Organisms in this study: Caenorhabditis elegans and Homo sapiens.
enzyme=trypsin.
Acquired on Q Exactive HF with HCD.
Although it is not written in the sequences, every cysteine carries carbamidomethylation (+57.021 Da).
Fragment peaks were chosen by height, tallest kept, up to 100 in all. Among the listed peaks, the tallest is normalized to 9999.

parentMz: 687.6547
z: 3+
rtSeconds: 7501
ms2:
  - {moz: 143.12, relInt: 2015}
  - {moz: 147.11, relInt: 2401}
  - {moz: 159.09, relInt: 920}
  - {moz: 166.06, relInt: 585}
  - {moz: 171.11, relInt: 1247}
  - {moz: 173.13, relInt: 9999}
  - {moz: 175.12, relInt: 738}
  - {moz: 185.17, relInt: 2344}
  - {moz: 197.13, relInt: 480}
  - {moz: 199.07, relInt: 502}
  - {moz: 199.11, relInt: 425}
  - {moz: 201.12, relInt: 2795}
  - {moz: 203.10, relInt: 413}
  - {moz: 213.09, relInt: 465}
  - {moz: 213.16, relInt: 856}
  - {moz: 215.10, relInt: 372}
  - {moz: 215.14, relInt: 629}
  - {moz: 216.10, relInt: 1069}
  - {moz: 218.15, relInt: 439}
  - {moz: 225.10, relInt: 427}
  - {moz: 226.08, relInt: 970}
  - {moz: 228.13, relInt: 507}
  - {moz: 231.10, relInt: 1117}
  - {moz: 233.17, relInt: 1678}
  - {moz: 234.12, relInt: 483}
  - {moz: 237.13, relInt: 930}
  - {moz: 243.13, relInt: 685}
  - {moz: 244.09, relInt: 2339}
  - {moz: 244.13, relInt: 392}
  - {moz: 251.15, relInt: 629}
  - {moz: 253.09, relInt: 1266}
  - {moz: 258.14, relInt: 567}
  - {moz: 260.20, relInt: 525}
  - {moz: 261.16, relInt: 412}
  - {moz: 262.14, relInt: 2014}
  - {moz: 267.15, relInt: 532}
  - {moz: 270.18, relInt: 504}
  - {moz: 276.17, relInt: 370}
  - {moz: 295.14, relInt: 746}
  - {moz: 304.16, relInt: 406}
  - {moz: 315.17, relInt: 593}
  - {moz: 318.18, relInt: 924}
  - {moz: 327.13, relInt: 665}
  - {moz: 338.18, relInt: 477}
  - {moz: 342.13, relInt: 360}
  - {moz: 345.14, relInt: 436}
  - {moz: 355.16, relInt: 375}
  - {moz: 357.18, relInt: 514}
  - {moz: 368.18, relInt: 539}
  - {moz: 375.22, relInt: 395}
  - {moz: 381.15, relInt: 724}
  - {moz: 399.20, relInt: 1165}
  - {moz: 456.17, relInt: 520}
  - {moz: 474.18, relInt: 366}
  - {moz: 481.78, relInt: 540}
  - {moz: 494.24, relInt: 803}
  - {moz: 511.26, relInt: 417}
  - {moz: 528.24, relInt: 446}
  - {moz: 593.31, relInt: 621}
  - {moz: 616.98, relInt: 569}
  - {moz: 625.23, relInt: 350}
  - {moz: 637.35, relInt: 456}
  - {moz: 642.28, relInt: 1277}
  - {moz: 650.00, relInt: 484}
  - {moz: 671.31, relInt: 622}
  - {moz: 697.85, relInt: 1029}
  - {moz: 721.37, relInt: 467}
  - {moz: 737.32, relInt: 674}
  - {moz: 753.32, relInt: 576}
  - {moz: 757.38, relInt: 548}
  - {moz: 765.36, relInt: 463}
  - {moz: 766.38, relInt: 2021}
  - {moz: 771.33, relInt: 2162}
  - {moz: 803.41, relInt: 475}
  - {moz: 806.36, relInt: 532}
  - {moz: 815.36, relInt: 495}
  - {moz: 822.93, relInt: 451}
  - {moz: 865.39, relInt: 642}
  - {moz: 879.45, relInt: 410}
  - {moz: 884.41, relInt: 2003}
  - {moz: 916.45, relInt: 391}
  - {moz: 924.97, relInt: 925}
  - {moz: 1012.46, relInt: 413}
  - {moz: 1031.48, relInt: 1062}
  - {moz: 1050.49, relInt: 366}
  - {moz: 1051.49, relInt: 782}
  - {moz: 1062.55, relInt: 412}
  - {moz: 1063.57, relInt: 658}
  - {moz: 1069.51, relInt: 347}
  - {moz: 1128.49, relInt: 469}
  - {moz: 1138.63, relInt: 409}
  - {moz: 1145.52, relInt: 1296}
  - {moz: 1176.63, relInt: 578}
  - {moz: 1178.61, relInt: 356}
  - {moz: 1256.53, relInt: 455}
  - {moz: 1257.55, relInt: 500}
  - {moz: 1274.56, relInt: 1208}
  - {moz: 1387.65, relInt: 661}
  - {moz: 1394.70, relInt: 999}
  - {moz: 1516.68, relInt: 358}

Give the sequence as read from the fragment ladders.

Neutral precursor mass: 2059.942 Da, from m/z 687.6547 at charge 3+.

Starting from water plus a proton (19.018), the y series reads from the C-terminus:
y1 147.11: +128.09 = K
y2 262.14: +115.03 = D
y3 399.20: +137.06 = H
y4 528.24: +129.04 = E
y5 642.28: +114.04 = N
y6 771.33: +129.05 = E
y7 884.41: +113.08 = L/I
y8 1031.48: +147.07 = F
y9 1145.52: +114.04 = N
y10 1274.56: +129.04 = E
y11 1387.65: +113.09 = L/I
Final y -> MH+: 673.30 = a gap, left open

b ladder (N-terminus first), start = proton (1.007):
b2 201.12: +200.11 = possibly L/I + S, or T + V
b3 315.17: +114.05 = N

Joining the ladders at b 315.17 and y 1387.65: 359.14 = a gap, left open

Reading, N- to C-terminus: {200.11}N{359.14}LENFLENEHDK (unresolved stretches are given as masses). Leu and Ile weigh the same, so both are written L.

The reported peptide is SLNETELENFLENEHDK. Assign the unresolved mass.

The gap of 200.11 is SL, calculated 200.116.
The gap of 359.14 is ETE, calculated 359.133.
The peptide's calculated mass is 2059.933 Da.

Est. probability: 99%
Assigned peaks:
y1: 147.11
y2: 262.14
y3: 399.20
y4: 528.24
y5: 642.28
y6: 771.33
y7: 884.41
y8: 1031.48
y9: 1145.52
y10: 1274.56
y11: 1387.65
b2: 201.12
b3: 315.17
y2-H2O: 244.13
y6-H2O: 753.32
y9-NH3: 1128.49
y10-NH3: 1257.55
y14-NH3++: 865.39
b9-H2O: 1012.46
a2: 173.13
internal-NET-H2O: 327.13
internal-NET: 345.14
internal-LNE: 357.18
internal-NETE: 474.18